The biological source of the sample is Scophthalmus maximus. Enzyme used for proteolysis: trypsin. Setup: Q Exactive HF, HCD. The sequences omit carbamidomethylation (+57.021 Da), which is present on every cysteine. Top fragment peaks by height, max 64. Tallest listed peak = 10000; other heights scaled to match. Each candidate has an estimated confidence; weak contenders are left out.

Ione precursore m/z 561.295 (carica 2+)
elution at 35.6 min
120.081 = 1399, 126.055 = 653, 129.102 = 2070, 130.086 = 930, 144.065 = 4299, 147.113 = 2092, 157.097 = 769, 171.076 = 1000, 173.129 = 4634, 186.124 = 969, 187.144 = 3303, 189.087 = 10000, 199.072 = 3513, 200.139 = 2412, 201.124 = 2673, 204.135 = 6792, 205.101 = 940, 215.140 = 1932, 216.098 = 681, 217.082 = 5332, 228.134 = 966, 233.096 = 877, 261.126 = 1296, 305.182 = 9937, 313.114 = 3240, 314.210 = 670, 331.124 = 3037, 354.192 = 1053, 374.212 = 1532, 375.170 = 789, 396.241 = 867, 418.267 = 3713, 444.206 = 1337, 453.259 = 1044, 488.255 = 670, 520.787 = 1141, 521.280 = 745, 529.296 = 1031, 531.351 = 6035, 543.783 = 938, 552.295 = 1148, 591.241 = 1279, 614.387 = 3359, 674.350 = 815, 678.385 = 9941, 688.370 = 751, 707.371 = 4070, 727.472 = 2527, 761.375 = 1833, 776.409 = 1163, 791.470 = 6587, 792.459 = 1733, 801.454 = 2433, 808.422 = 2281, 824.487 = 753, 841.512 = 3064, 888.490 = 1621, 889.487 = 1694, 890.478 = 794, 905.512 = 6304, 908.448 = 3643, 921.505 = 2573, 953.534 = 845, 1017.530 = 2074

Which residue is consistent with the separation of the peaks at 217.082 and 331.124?
Observed 114.042, residue mass 114.043, matched to asparagine (N).

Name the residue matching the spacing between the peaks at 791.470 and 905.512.
Difference 114.042, in line with asparagine (N) (residue mass 114.043).

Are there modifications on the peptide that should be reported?
Yes, modified as follows: oxidation on M5.

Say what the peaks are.
147.113 = y1+ +K, 204.135 = y2+ +G, 305.182 = y3+ +T, 418.267 = y4+ +L, 531.351 = y5+ +L, 678.385 = y6+ +M[Oxidation], 791.470 = y7+ +L, 396.241 = y7++, 905.512 = y8+ +N, 453.259 = y8++, 217.082 = b2+ +DT, 331.124 = b3+ +N, 444.206 = b4+ +L, 591.241 = b5+ +M[Oxidation], 129.102 = y1-H2O+, 130.086 = y1-NH3+, 186.124 = y2-H2O+, 614.387 = y6-CH4SO+, 727.472 = y7-CH4SO+, 841.512 = y8-CH4SO+, 888.490 = y8-NH3+, 199.072 = b2-H2O+, 313.114 = b3-H2O+, 189.087 = a2+, 529.296 = precursor-CH4SO++, 552.295 = precursor-H2O++, 187.144 = int LT-CO, 200.139 = int NL-CO, 215.140 = int LT, 216.098 = int TN, 228.134 = int NL, 261.126 = int LM[Oxidation], 374.212 = int LM[Oxidation]L, 375.170 = int NLM[Oxidation], 488.255 = int NLM[Oxidation]L, 889.487 = y8-NH3+ 13C

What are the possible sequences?
DTNLM[Oxidation]LLTGK
Chance of being right: 0.99
Also possible: n/a
Probable second peptide in the scan: SILTPSFSAAK [z=2] - 201.124 = b2+, 314.210 = b3+, 707.371 = y7+, 808.422 = y8+, 921.505 = y9+